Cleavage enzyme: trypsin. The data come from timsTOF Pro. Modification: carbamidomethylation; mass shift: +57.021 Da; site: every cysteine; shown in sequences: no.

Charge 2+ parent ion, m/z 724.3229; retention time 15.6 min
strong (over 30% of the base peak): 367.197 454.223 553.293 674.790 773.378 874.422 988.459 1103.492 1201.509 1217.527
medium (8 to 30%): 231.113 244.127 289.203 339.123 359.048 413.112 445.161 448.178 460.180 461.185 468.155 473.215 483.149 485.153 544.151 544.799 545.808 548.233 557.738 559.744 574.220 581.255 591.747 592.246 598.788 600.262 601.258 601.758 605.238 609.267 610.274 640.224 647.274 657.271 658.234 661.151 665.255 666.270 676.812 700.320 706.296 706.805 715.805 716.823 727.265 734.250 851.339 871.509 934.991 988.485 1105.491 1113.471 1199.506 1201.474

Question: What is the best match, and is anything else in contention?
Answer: VMNDNTGYVSGYK
Conf.: very strong
Could also be: nothing close

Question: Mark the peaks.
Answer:
y7: 773.38
y4: 454.22
y11: 1217.53
y8: 874.42
y5: 553.29
y10: 1103.49
y12++: 674.79
y3: 367.20
b5: 574.22
int(NDNT): 445.16
b6-NH3: 658.23
p-NH3++: 715.81
b2: 231.11
b6-H2O: 657.27
b4: 460.18
y11-H2O++: 600.26
y9: 988.49
y11-H2O: 1199.51
y12-NH3++: 666.27
int(VSG): 244.13
y11++: 609.27